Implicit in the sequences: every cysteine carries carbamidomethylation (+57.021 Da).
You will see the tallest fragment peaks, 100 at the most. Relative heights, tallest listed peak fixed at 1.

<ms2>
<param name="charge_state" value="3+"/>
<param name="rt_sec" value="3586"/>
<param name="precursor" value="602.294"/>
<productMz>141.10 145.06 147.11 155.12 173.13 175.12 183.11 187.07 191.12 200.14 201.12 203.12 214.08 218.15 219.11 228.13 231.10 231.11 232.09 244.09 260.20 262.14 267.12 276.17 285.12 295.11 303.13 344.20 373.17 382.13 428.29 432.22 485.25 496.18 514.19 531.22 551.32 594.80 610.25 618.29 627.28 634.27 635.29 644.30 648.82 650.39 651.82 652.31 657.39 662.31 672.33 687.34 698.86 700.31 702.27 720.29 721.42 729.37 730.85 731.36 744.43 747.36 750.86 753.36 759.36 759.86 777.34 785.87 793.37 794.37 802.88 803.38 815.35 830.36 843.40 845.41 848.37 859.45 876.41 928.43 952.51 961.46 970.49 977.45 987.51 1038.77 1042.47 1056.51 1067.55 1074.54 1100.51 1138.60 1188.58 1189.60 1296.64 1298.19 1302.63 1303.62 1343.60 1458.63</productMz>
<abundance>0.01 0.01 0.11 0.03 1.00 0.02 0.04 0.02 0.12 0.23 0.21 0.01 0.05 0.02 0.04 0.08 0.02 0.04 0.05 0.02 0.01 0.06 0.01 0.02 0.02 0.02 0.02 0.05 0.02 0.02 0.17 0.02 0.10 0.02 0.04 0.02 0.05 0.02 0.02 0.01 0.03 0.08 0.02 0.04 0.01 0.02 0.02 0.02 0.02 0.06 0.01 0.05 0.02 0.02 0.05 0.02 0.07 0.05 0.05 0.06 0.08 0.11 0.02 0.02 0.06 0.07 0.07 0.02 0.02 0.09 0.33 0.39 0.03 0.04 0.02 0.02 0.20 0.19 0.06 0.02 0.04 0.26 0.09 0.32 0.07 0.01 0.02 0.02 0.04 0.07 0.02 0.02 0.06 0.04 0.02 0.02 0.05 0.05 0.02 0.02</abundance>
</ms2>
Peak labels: 173.13 (a2), 803.38 (y15²⁺ 13C), 802.88 (y15²⁺), 961.46 (y8), 200.14 (int(NL-CO)), 201.12 (b2), 848.37 (y7), 147.11 (y1), 794.37 (y15-NH3²⁺), 228.13 (int(NL)), 1074.54 (y9), 777.34 (y6), 759.86 (y14²⁺ 13C), 662.31 (y5), 759.36 (y14²⁺), 262.14 (y2), 1188.58 (y10), 731.36 (y13²⁺ 13C), 214.08 (int(SGS-H2O)), 687.34 (y12²⁺), 1303.62 (y11 13C), 730.85 (y13²⁺), 1302.63 (y11), 232.09 (int(SGS)), 644.30 (y5-H2O), 830.36 (y7-H2O), 183.11 (b2-H2O), 651.82 (y11²⁺), 594.80 (y10²⁺), 373.17 (y3-H2O), 303.13 (int(SGSA)), 187.07 (int(AD)), 145.06 (int(SG))
Hits:
1. TVSGSANNLLADRDEDK (99%)
Modifications: none | Theoretical neutral mass: 1803.8599 Da | Share of listed intensity explained: 59% | Organism: Bdellovibrio bacteriovorus

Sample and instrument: Experimental condition: organism: Bdellovibrio bacteriovorus; material: cells; extract: whole cell extract; method: Q Exactive, HCD, 120 min gradient. The sample was digested using trypsin. Frag. method: HCD.